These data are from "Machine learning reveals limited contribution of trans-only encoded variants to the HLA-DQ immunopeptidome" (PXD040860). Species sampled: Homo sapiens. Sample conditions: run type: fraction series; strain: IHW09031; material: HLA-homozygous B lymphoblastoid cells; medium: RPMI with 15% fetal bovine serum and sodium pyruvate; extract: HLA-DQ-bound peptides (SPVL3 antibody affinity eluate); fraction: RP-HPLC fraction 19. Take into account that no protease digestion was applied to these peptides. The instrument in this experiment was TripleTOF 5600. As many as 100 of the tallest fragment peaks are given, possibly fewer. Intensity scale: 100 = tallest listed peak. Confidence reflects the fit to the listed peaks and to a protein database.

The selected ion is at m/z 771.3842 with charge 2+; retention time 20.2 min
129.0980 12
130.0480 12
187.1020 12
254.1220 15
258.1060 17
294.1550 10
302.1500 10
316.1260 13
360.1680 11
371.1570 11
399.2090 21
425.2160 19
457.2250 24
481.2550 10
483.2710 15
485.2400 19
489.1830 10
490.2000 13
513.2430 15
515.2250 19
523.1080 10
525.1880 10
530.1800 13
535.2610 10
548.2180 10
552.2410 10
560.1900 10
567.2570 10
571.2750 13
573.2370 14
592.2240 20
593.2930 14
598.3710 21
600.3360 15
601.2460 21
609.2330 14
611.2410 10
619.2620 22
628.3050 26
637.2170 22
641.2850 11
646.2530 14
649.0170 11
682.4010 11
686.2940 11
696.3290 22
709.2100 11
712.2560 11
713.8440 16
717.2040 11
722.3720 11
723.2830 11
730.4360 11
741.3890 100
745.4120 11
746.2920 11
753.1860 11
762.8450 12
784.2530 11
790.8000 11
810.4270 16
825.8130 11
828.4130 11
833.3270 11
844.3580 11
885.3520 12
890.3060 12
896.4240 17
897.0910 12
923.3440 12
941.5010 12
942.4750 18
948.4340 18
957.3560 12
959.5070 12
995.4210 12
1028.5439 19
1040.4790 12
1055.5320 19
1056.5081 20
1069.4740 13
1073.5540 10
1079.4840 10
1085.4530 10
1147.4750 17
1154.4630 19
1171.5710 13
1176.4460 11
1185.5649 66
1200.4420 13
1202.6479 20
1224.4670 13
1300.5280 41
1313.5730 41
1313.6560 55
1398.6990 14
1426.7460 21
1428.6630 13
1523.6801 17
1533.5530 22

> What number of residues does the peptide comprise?
13 residues long.

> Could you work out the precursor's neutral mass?
Using (m/z − 1.00728) × 2, the mass is 1540.754 Da.

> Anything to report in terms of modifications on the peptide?
Modifications to report: none.

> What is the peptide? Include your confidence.
DQRDLISNNEQLP
Assignment confidence: 0.99

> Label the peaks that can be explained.
515.2250  b4
628.3050  b5
741.3890  b6
828.4130  b7
942.4750  b8
1056.5081  b9
1185.5649  b10
593.2930  b10^2
1313.5730  b11
1426.7460  b12
713.8440  b12^2
696.3290  y6-H2O
896.4240  y8-H2O
810.4270  b7-H2O
1398.6990  a12
762.8450  precursor-NH3^2
316.1260  int. SNN
485.2400  int. NEQL

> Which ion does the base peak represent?
The peak at m/z 741.3890 belongs to b6, i.e. the first 6 residues (DQRDLI), charge 1+.

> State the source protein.
HLA class II histocompatibility antigen gamma chain (CD74, P04233), residues 19 to 31.

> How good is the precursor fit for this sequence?
The m/z should be 771.3814 in theory, so the error is +3.7 ppm.